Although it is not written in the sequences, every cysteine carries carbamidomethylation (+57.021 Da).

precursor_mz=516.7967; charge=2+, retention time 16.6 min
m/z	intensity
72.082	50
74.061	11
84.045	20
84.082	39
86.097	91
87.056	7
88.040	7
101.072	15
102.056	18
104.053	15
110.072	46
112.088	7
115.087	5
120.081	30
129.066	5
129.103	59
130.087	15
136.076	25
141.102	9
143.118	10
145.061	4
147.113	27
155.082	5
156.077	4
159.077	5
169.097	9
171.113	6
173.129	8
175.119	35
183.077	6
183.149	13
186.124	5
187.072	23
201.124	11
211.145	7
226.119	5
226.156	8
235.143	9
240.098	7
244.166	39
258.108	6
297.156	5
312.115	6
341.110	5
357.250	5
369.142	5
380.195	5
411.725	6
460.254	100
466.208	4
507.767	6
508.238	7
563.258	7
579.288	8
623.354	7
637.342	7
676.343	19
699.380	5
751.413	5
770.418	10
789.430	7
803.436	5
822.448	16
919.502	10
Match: LPAQHELPK [0.99]
Modifications: none; Molecular formula: C47H77N13O13; Calculated mass: 1031.5764 Da; Mass error: +2.4 ppm; Share of listed intensity explained: 62%; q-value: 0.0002; Taxon: Photorhabdus laumondii; Observed mass: 1031.579 Da; Order taken from the database: H5-E6
Fragment assignments:
Imm-E-H2O: 84.05
Imm-K-NH3: 84.08
Imm-L/I: 86.10
Imm-Q: 101.07
Imm-E: 102.06
Imm-H: 110.07
y_1-H2O: 129.10
y_1-NH3: 130.09
internal PA-CO: 141.10
y_1: 147.11
internal PA: 169.10
a_2: 183.15
b_2: 211.15
y_2-H2O: 226.16
y_2: 244.17
internal PAQ: 297.16
y_3: 357.25
internal HEL: 380.20
y_7 2+: 411.73
y_8 2+: 460.25
internal AQHE: 466.21
internal PAQHE: 563.26
y_5: 623.35
b_6: 676.34
y_6: 751.41
b_7: 789.43
y_7: 822.45
y_8: 919.50

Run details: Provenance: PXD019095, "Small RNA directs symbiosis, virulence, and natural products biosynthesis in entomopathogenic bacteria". Source organism: Photorhabdus laumondii. Protein digestion was performed with trypsin. Measured on Q Exactive.